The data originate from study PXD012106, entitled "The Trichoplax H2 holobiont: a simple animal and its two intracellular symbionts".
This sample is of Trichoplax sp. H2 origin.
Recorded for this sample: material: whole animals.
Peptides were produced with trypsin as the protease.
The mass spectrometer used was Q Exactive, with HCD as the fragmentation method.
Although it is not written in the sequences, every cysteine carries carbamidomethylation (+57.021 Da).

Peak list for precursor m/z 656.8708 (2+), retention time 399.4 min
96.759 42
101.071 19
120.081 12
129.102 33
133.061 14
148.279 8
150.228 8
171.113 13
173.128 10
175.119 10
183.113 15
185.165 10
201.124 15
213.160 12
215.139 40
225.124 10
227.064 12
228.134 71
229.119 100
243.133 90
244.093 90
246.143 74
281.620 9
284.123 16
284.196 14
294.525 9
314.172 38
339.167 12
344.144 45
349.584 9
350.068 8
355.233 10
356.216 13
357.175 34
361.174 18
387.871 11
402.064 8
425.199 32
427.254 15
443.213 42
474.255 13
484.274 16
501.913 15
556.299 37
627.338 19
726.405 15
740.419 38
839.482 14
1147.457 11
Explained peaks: 246.14 y2 +QV, 361.17 y3 +D, 474.26 y4 +L, 243.13 b2 +IE, 356.22 b3 +I, 556.30 b5 +EA, 740.42 b7 +IA, 839.48 b8 +V, 228.13 y2-H2O, 229.12 y2-NH3, 344.14 y3-NH3, 627.34 y6-NH3, 225.12 b2-H2O, 215.14 a2, 171.11 int AV, 185.17 int VL-CO, 213.16 int VL, 244.09 int DQ, 284.20 int IAV, 314.17 int IEA, 355.23 int AIAV, 357.18 int LDQ, 427.25 int IEAI, 443.21 int EIEA, 101.07 Q immonium
Best hit: IEIEAIAVLDQV (secure)
Mods: none
Matched intensity: 71%
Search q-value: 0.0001
Protein match: 2-iminobutanoate/2-iminopropanoate deaminase (TRIADDRAFT_64080, B3S2N3)
Neutral mass: 1311.727 Da
Residues the ladder does not order: I1-E2, E4-A5, I6-A7, Q11-V12